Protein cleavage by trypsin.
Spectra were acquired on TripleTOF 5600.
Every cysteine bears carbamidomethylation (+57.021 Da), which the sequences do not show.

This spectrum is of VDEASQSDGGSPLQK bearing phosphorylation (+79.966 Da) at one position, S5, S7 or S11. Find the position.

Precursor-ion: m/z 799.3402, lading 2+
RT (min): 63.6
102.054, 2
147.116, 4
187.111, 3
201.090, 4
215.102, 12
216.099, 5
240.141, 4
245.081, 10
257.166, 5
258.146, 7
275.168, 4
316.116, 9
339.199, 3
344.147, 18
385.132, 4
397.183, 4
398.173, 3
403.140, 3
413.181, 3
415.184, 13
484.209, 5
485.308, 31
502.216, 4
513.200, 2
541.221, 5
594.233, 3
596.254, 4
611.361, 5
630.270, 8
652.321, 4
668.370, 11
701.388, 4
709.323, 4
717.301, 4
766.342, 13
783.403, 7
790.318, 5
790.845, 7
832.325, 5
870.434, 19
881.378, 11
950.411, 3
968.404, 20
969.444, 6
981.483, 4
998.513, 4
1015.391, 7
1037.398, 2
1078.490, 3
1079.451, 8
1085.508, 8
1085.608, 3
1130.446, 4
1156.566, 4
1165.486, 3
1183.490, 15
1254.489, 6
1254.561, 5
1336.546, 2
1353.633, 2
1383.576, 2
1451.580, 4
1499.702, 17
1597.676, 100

It sits on S11: VDEASQSDGGS(ph)PLQK. y7 at 766.342, b8 at 832.325 and y8 at 881.378: consistent with S11, not with S7. A fit to y7 at 766.342, y8 at 881.378 and y9 at 968.404 is obtained with S11 and not with S5.

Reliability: almost certain, 99%
Fragment ions: 275.168 y2 +QK | 485.308 y4 +PL | 709.323 y6 +GS(ph) | 766.342 y7 +G | 881.378 y8 +D | 968.404 y9 +S | 1183.490 y11 +SQ | 1383.576 y13 +EA | 215.102 b2 +VD | 344.147 b3 +E | 415.184 b4 +A | 502.216 b5 +S | 630.270 b6 +Q | 717.301 b7 +S | 832.325 b8 +D | 1451.580 b14 | 258.146 y2-NH3 | 611.361 y6-H3PO4 | 668.370 y7-H3PO4 | 783.403 y8-H3PO4 | 870.434 y9-H3PO4 | 950.411 y9-H2O | 1079.451 y10-NH3 | 1085.508 y11-H3PO4 | 1165.486 y11-H2O | 1156.566 y12-H3PO4 | 484.209 b5-H2O | 1015.391 b11-H3PO4 | 187.111 a2 | 1597.676 parent | 216.099 SQ internal | 316.116 DEA internal | 339.199 PLQ internal | 102.054 E immonium